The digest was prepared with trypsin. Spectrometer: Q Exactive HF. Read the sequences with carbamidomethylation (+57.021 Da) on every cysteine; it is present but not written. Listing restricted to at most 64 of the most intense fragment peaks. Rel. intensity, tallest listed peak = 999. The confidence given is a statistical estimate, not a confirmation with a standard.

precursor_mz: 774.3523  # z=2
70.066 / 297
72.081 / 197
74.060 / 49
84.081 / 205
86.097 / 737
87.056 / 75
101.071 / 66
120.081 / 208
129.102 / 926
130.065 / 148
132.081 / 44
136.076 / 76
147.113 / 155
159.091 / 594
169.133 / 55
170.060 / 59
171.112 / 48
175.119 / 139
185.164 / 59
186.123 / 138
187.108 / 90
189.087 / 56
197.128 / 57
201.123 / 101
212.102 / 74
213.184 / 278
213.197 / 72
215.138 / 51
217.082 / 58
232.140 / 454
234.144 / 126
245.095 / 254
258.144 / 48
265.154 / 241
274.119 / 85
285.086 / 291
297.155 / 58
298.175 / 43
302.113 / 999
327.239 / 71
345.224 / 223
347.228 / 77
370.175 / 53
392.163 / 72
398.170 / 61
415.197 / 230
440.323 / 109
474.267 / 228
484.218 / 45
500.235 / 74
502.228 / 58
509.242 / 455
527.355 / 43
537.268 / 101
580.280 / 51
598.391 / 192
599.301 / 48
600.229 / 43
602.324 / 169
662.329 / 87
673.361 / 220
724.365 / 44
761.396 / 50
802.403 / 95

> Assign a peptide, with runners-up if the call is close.
1. WDLSDEEAQELGR, 0.99

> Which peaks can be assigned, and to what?
b_2 302.113 | immonium L/I 86.097 | immonium W 159.091 | y_2 232.140 | b_3 415.197 | y_4 474.267 | y_3 345.224 | y_6 673.361 | y_5 602.324 | y_1 175.119 | internal LS 201.123 | y_7 802.403 | a_2 274.119 | immonium Q 101.071 | b_4 502.228 | internal LG 171.112 | b_4-H2O 484.218